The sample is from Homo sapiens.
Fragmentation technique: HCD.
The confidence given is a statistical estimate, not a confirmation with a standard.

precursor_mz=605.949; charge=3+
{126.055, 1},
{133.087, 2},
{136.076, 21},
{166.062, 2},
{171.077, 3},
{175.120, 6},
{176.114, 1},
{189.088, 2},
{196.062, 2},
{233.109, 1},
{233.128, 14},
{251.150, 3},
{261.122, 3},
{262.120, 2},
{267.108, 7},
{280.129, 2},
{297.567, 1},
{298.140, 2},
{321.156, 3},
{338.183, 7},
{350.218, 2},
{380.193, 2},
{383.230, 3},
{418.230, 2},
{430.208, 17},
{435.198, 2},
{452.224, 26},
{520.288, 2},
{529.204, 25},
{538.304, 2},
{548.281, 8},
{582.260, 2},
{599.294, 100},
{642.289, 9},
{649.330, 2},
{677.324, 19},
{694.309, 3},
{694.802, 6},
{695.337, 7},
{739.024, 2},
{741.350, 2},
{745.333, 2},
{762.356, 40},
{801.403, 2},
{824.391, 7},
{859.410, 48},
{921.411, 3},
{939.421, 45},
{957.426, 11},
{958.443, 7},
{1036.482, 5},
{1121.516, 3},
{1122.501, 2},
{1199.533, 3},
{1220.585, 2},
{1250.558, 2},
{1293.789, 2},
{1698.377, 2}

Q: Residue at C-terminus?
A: Arginine, written R.

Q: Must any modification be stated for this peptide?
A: No modification to report.

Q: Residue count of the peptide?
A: Residues: 14.

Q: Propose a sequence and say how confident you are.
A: ESVIHEFDPYFNYR
Confidence: confident, 99%
Could also be: none

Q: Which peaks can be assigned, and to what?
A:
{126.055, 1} unassigned,
{133.087, 2} unassigned,
{136.076, 21} imm. Y,
{166.062, 2} unassigned,
{171.077, 3} unassigned,
{175.120, 6} y1,
{176.114, 1} unassigned,
{189.088, 2} a2,
{196.062, 2} unassigned,
{233.109, 1} unassigned,
{233.128, 14} PY-28 internal,
{251.150, 3} IH internal,
{261.122, 3} PY internal,
{262.120, 2} FN internal,
{267.108, 7} HE internal,
{280.129, 2} unassigned,
{297.567, 1} unassigned,
{298.140, 2} b3-18,
{321.156, 3} y2-17,
{338.183, 7} y2,
{350.218, 2} VIH internal,
{380.193, 2} IHE internal,
{383.230, 3} unassigned,
{418.230, 2} unassigned,
{430.208, 17} y6^2+,
{435.198, 2} y3-17,
{452.224, 26} y3,
{520.288, 2} unassigned,
{529.204, 25} HEFD internal,
{538.304, 2} unassigned,
{548.281, 8} b5-18,
{582.260, 2} unassigned,
{599.294, 100} y4,
{642.289, 9} unassigned,
{649.330, 2} unassigned,
{677.324, 19} b6-18,
{694.309, 3} y10^2+,
{694.802, 6} unassigned,
{695.337, 7} b6,
{739.024, 2} unassigned,
{741.350, 2} unassigned,
{745.333, 2} y5-17,
{762.356, 40} y5,
{801.403, 2} unassigned,
{824.391, 7} b7-18,
{859.410, 48} y6,
{921.411, 3} unassigned,
{939.421, 45} b8-18,
{957.426, 11} b8,
{958.443, 7} unassigned,
{1036.482, 5} b9-18,
{1121.516, 3} y8,
{1122.501, 2} unassigned,
{1199.533, 3} b10-18,
{1220.585, 2} unassigned,
{1250.558, 2} y9,
{1293.789, 2} unassigned,
{1698.377, 2} unassigned